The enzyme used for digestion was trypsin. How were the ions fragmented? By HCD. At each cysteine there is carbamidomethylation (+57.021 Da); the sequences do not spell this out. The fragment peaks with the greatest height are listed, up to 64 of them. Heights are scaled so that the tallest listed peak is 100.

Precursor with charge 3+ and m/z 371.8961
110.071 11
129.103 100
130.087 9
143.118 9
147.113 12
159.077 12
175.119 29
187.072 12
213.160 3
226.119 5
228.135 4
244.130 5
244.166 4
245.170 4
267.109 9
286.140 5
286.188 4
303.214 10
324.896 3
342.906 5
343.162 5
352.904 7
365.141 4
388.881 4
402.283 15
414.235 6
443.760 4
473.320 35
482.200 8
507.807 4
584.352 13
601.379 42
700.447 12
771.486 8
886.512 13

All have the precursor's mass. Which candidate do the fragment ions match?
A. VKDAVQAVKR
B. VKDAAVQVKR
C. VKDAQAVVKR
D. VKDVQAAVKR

(A)
Match counts for b and y ions: 11 for A, 9 for B, 9 for C and 8 for D.

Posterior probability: 99%
Identified fragments: 601.379 -> y5 | 473.320 -> y4 | 175.119 -> y1 | 402.283 -> y3 | 886.512 -> y8 | 584.352 -> y5-NH3 | 159.077 -> int. DA-CO | 187.072 -> int. DA | 700.447 -> y6 | 303.214 -> y2 | 771.486 -> y7 | 414.235 -> b4 | 286.140 -> int. DAV | 244.130 -> int. KD | 507.807 -> y9^2 | 443.760 -> y8^2 | 228.135 -> int. VQ | 286.188 -> y2-NH3